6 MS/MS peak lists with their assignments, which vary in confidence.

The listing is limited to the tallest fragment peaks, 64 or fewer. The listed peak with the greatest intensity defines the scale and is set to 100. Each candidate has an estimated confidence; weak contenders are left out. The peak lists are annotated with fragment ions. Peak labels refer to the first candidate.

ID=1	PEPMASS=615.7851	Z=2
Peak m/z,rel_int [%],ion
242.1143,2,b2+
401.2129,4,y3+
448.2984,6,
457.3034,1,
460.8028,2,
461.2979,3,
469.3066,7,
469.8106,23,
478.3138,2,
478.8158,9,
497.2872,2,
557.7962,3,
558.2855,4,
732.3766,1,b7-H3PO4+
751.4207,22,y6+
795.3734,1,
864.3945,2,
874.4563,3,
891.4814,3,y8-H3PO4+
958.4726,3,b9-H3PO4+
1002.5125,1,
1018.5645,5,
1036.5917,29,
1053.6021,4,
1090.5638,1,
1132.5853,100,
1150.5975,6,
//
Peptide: [Acetyl]-AQAS[Phospho]PPRPER (90%)
Chemical formula: C48H80N17O19P
Error: +0.2 ppm
Bonds covered: 3 of 9
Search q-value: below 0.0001
Taxon: Homo sapiens
Precursor neutral mass: 1229.556 Da

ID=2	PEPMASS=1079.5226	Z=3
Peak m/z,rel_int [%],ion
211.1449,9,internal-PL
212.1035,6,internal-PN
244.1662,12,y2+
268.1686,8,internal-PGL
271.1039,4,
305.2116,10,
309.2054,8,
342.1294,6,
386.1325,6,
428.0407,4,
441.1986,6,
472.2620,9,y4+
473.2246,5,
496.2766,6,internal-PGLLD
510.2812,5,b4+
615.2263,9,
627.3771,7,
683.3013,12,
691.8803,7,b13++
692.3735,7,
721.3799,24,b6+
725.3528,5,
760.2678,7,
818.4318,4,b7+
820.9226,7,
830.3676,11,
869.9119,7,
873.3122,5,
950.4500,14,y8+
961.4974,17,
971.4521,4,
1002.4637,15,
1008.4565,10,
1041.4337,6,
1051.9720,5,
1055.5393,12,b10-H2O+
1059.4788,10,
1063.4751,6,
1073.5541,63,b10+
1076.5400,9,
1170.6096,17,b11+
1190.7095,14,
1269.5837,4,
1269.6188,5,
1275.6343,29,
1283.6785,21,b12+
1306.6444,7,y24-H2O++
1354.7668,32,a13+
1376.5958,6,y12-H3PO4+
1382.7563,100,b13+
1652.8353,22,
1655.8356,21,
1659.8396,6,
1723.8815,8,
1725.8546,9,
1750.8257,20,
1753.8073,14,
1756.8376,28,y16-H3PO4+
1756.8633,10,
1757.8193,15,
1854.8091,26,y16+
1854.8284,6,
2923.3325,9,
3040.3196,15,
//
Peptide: RPQQPNPPSAPLVPGLLDQS[Phospho]NPLST[Phospho]PMPK (65%); RPQQPNPPSAPLVPGLLDQS[Phospho]NPLS[Phospho]TPMPK (20%)
Localization is not certain.
Taxon: Homo sapiens
Precursor neutral mass: 3235.546 Da

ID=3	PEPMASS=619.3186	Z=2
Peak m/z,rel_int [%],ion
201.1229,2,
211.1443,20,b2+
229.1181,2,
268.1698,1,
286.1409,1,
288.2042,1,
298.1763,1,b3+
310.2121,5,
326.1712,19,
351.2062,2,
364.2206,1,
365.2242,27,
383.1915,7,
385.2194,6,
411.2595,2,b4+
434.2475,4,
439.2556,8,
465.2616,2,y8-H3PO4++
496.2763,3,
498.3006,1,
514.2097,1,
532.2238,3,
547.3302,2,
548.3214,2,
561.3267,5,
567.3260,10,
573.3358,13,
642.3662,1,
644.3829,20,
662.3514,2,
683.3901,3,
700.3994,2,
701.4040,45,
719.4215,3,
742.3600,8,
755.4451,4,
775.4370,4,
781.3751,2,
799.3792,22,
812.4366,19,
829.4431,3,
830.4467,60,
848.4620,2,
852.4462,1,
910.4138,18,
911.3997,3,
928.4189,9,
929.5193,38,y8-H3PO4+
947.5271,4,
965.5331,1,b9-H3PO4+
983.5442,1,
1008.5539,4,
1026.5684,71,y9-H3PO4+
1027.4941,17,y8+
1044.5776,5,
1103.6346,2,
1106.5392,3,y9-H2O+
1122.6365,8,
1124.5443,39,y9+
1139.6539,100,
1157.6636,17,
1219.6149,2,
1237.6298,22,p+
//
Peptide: LPSINKS[Phospho]KDR (90%)
Chemical formula: C49H89N16O19P
Error: -0.1 ppm
Bonds covered: 4 of 9
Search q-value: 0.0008
Taxon: Homo sapiens
Precursor neutral mass: 1236.623 Da

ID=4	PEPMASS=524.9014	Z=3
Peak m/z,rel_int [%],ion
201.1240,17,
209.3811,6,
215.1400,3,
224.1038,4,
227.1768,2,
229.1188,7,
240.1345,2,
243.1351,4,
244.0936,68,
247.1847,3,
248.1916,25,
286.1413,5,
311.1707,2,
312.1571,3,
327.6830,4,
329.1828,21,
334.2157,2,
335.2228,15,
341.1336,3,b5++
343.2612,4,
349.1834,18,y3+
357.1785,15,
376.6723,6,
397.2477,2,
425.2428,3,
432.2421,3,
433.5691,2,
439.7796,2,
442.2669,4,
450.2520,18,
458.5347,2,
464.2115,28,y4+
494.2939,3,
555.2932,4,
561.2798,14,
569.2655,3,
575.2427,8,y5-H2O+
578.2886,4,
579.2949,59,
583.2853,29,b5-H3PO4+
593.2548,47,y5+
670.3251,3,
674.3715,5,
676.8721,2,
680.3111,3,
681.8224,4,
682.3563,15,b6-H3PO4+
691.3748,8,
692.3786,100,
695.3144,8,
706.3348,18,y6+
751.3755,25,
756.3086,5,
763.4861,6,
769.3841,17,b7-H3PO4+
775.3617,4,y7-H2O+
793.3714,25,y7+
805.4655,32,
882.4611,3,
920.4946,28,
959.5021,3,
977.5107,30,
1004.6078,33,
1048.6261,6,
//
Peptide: IS[Phospho]RDEVSLEDSSR (99%)
Chemical formula: C59H102N19O29P
Error: -0.3 ppm
Bonds covered: 6 of 12
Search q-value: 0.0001
Taxon: Homo sapiens
Precursor neutral mass: 1571.682 Da

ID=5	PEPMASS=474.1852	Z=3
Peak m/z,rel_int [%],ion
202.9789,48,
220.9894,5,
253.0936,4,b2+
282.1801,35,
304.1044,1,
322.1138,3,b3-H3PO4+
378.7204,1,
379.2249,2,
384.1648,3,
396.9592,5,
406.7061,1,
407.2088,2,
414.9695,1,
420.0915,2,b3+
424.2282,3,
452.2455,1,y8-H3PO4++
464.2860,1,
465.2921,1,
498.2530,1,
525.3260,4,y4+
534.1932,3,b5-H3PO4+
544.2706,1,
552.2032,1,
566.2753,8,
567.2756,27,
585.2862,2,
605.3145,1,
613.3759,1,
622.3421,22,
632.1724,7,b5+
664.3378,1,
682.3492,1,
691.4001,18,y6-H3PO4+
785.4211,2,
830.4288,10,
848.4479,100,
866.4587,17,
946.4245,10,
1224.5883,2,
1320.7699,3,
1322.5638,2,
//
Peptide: HDS[Phospho]PDPS[Phospho]PPRR (90%)
Chemical formula: C52H83N19O24P2
Error: +0.3 ppm
Bonds covered: 4 of 10
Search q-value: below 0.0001
Taxon: Homo sapiens
Precursor neutral mass: 1419.534 Da

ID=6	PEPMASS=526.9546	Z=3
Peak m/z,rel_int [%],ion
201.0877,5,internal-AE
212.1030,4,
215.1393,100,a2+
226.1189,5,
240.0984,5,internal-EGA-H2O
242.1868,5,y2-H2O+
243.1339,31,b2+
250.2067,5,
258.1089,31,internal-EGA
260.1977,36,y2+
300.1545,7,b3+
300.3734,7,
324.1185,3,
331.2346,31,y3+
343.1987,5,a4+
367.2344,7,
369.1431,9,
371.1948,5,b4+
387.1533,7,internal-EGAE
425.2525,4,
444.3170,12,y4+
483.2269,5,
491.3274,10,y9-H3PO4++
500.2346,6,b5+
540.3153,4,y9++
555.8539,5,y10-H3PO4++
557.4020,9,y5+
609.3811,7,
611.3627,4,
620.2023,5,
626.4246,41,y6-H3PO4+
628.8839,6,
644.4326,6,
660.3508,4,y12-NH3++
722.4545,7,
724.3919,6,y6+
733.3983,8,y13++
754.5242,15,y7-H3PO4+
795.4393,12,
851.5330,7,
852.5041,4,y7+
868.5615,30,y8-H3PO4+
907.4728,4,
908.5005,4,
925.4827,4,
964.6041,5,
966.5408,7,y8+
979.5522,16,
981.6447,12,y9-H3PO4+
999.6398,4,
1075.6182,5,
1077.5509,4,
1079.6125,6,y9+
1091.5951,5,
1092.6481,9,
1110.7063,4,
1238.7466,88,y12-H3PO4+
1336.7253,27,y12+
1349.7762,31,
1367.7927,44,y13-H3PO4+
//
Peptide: LEGAEINKS[Phospho]LLALK (99%)
Chemical formula: C67H120N17O24P
Error: -0.6 ppm
Bonds covered: 12 of 13
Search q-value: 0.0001
Precursor neutral mass: 1577.842 Da

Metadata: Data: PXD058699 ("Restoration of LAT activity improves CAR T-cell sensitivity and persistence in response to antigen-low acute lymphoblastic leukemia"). The sample material stems from Homo sapiens. Protease for the digest: trypsin. Which instrument? Q Exactive HF-X. The software merged each recognised isotope cluster into one peak at charge 1.